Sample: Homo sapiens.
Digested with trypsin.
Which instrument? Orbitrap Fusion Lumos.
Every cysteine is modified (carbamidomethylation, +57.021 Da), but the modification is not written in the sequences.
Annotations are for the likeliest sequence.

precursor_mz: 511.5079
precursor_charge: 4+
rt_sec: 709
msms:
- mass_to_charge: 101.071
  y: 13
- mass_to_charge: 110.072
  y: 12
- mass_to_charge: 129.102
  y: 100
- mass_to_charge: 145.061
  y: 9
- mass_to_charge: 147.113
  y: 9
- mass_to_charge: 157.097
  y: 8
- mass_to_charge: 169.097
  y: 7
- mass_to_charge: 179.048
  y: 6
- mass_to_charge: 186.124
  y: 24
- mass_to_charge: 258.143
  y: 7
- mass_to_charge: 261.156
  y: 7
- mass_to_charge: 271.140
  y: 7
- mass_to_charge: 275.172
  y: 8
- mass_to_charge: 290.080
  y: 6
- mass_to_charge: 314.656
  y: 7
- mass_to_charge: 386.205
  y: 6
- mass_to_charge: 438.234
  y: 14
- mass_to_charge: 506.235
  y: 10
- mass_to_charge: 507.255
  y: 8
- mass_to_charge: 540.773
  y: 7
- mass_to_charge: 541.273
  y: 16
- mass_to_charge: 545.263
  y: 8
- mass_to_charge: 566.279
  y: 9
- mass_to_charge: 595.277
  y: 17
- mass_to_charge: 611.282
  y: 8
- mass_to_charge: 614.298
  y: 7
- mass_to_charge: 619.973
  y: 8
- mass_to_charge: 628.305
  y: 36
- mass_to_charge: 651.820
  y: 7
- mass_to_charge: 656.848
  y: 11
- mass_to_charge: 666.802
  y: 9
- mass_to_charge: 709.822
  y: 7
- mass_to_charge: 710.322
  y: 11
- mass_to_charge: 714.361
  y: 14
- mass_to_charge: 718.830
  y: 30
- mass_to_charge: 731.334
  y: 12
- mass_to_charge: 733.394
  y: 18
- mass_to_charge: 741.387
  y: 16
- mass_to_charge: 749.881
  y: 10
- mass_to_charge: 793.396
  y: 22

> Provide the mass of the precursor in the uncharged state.
2042.002 Da, which is the difference m/z − 1.00728 multiplied by 4.

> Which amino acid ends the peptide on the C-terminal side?
K, lysine.

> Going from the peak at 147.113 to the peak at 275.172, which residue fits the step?
The observed gap, 128.059, agrees with the residue mass of glutamine (Q), 128.059.

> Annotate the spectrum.
147.113 y(1), 275.172 y(2), 541.273 y(4), 271.140 y(4)²⁺, 628.305 y(5), 314.656 y(5)²⁺, 741.387 y(6), 656.848 y(11)²⁺, 438.234 y(11)³⁺, 714.361 y(12)²⁺, 749.881 y(13)²⁺, 793.396 y(14)²⁺, 619.973 y(17)³⁺, 186.124 b(2), 731.334 b(8), 595.277 b(12)²⁺, 651.820 b(13)²⁺, 129.102 y(1)-H2O, 258.143 y(2)-NH3, 386.205 y(3)-H2O, 611.282 y(5)-NH3, 540.773 y(9)-NH3²⁺, 169.097 b(2)-NH3, 507.255 p-NH3⁴⁺, 145.061 int(SG), 101.071 immonium Q, 110.072 immonium H

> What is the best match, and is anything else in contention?
GKSGQSADSKQDLLSHEQK
How sure: 0.99
Not ruled out: none found

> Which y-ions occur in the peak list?
y1, y2, y4, y5, y6, y11, y12, y13, y14 and y17.

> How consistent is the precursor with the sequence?
The calculated value is m/z 511.5080, and the resulting error is -0.2 ppm.

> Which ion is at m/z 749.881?
m/z 749.881 is assigned as y(13)²⁺, that is, the last 13 residues (ADSKQDLLSHEQK), charge 2+.